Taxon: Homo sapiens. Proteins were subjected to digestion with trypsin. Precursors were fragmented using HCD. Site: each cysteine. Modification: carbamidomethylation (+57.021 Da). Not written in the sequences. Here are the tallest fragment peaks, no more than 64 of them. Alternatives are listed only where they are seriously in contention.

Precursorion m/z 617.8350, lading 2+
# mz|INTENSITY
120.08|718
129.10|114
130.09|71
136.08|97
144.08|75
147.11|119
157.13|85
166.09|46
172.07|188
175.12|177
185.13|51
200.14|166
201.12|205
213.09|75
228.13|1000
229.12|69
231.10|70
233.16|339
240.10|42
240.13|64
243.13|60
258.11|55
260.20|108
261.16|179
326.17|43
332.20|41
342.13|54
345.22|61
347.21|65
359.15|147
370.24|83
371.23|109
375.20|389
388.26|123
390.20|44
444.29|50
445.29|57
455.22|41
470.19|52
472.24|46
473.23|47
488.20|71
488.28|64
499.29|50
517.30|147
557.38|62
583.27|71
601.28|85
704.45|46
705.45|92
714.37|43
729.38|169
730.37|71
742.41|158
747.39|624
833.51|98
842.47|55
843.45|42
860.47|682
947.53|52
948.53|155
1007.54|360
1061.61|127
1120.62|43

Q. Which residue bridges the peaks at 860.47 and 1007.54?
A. Subtraction gives 147.07, which matches the residue mass of phenylalanine (F) (147.07).

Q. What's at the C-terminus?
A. Lysine [K].

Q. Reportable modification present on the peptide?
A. Yes (carbamylation on the N-terminus).

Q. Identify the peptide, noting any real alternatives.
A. (carb)-ALFLETEQLK (confident)

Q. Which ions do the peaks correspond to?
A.
147.11  y1
260.20  y2
388.26  y3
517.30  y4
747.39  y6
860.47  y7
1007.54  y8
1120.62  y9
228.13  b2
375.20  b3
488.28  b4
129.10  y1-H2O
130.09  y1-NH3
370.24  y3-H2O
371.23  y3-NH3
499.29  y4-H2O
729.38  y6-H2O
842.47  y7-H2O
843.45  y7-NH3
200.14  a2
347.21  a3
213.09  int(ET-H2O)
231.10  int(ET)
233.16  int(LF-CO)
240.10  int(EQ-H2O)
243.13  int(LE)
258.11  int(EQ)
261.16  int(LF)
359.15  int(TEQ)
390.20  int(FLE)
472.24  int(TEQL)
488.20  int(ETEQ)
120.08  imm. F

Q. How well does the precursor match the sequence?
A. Expected m/z 617.8375; deviation -4.1 ppm.